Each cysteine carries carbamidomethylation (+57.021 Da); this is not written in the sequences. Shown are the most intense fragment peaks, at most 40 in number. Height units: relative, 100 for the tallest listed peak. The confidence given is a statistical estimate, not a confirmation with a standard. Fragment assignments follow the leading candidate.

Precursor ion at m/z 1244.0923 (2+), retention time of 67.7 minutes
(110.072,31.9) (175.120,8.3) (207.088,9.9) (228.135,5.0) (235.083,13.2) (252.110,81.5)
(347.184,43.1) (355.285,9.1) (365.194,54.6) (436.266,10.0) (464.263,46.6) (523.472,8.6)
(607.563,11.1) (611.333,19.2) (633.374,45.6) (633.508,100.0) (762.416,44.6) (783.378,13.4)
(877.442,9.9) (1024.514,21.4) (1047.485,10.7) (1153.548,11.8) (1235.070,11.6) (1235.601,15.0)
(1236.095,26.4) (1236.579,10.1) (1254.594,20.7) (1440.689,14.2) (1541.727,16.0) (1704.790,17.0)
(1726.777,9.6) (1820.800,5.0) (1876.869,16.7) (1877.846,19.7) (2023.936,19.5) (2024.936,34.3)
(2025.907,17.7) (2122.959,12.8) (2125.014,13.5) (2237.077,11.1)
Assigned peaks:
Imm-H: 110.072
y_1: 175.120
int NI: 228.135
b_2-NH3: 235.083
b_2: 252.110
b_3-H2O: 347.184
b_3: 365.194
a_4: 436.266
b_4: 464.263
b_5: 611.333
y_5: 633.374
y_6: 762.416
b_7: 783.378
y_7: 877.442
y_8: 1024.514
b_9: 1047.485
y_9: 1153.548
parent-H2O 2+: 1235.070
y_10-H2O: 1236.579
y_10: 1254.594
y_11: 1440.689
y_12: 1541.727
y_13: 1704.790
y_15: 1876.869
y_16: 2023.936
y_16 M+1: 2024.936
y_17: 2122.959
Matches: {"HNIVFGDYTWTEFDEPFLTR": "very high"}
PTMs: none | Molecular formula: C117H159N27O34 | Calculated monoisotopic mass: 2486.1543 Da | Error: +6.3 ppm | Explained intensity: 71% | Species: Homo sapiens

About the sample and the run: Source organism: Homo sapiens. The proteins underwent trypsin digestion. Which fragmentation method? HCD.